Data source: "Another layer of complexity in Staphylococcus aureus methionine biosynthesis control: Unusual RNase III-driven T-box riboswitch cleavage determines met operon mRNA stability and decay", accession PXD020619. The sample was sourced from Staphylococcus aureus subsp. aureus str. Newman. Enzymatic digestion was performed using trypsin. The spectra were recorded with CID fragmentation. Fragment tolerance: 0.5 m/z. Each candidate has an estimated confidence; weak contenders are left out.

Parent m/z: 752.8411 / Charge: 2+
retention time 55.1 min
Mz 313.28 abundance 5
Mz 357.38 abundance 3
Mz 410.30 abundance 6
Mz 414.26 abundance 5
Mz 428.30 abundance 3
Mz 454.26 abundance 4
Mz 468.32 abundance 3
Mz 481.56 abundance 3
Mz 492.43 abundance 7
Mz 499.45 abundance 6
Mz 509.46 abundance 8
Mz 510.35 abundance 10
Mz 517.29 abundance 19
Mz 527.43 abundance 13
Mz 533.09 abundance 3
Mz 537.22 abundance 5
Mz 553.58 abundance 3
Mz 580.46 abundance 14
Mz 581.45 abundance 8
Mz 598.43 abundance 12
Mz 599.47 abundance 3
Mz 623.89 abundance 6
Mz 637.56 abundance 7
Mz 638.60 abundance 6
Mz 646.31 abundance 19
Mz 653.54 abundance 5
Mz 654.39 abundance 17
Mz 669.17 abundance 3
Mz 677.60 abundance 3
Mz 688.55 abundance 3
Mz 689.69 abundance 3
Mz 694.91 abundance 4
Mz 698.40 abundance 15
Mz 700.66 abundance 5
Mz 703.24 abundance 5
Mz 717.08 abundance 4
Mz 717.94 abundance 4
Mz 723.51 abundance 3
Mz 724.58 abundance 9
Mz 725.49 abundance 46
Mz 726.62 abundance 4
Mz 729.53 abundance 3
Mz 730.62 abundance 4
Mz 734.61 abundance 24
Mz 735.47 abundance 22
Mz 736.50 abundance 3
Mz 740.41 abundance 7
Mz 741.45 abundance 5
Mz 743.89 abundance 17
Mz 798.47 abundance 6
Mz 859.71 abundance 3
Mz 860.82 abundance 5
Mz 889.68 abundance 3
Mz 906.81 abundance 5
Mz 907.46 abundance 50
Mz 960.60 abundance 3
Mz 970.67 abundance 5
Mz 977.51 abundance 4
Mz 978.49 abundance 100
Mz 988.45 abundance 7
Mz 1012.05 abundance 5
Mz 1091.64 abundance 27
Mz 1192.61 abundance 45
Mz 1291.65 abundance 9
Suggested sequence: VNVTLAC[Carbamidomethyl]TEC[Carbamidomethyl]GDR[Label:13C(6)15N(4)]
Est. probability: 99%
PTMs: carbamidomethylation on C7, carbamidomethylation on C10 and a heavy SILAC label on R13; Formula: C52[13C]6H99N15[15N]4O23S2; Calculated mass: 1503.6685 Da; Share of listed intensity explained: 57%
Peak assignments:
ion	m/z
y8	978.49
y7	907.46
y10	1192.61
y9	1091.64
y5	646.31
y4	517.29
precursor-H2O++	743.89
b6-H2O	580.46
b5	527.43
b6	598.43
b5-NH3	510.35
y11	1291.65
b5-H2O	509.46
b9	988.45
b7-H2O	740.41
a5	499.45
b4	414.26
b3	313.28
y7++	454.26
y3	357.38
b6 M+1	599.47